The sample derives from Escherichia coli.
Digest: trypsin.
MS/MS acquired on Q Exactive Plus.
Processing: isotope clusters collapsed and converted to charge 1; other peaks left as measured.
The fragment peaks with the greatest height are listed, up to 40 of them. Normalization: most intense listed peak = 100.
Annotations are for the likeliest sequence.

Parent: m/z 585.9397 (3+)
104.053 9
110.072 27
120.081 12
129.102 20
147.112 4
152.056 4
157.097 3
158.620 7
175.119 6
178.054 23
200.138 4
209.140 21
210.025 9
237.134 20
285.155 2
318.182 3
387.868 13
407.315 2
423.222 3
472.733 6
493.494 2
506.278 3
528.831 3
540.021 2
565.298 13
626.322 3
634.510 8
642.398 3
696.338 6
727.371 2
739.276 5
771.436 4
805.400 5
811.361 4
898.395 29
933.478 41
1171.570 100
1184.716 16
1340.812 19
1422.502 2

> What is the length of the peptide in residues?
Residue count: 16.

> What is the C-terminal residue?
Lysine [K].

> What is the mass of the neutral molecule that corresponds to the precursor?
(m/z − 1.00728) × 3 = 1754.797 Da.

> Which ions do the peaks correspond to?
898.395 -> y8+ | 129.102 -> y1-H2O+ | 565.298 -> y5+ | 120.081 -> immonium F | 104.053 -> immonium M | 696.338 -> y6+ | 200.138 -> b2+ | 811.361 -> y7+ | 147.112 -> y1+ | 423.222 -> y3+ | 626.322 -> b6+ | 727.371 -> b7+

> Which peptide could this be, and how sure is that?
AKQSPNTMSDMAAFEK
Reliability: 0.99

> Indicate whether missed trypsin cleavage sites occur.
Cleavage was missed after K2, for a total of 1.